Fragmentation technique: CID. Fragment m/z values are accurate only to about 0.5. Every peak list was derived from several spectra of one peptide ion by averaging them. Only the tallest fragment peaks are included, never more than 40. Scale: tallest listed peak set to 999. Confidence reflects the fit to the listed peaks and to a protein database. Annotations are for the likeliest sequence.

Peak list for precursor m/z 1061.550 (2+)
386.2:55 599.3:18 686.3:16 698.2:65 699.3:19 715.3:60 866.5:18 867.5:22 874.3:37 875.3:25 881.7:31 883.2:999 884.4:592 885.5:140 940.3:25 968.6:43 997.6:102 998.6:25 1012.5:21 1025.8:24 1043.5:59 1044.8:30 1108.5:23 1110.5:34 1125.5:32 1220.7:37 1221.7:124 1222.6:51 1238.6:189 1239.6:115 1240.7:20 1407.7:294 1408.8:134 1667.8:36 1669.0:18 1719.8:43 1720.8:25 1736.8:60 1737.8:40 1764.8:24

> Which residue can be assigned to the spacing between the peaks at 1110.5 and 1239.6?
Peak-to-peak difference 129.1; matches glutamate (E), residue mass 129.0.

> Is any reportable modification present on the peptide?
No.

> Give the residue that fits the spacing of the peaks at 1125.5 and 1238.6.
Gap 113.1: leucine or isoleucine (L/I), residue mass 113.1.

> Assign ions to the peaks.
y3	386.2
y5	599.3
y6	686.3
b7-NH3	698.2
b7-NH3 iso1	699.3
b7	715.3
y8-NH3	867.5
y16++ or b9	883.2
y18++	968.6
y9	997.6
y9 iso1	998.6
b10	1012.5
b11-NH3	1108.5
y10	1110.5
b11	1125.5
b12-H2O	1220.7
y11-H2O or b12-NH3	1221.7
b12	1238.6
y11	1239.6
y11 iso1	1240.7
y13	1407.7
y13 iso1	1408.8
y15	1667.8
y15 iso1	1669.0
b17-NH3	1719.8
b17-NH3 iso1	1720.8
b17	1736.8
b17 iso1	1737.8
y16	1764.8

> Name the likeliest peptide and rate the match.
  VSGNPPYPAEIIPTSNVPNR | 99%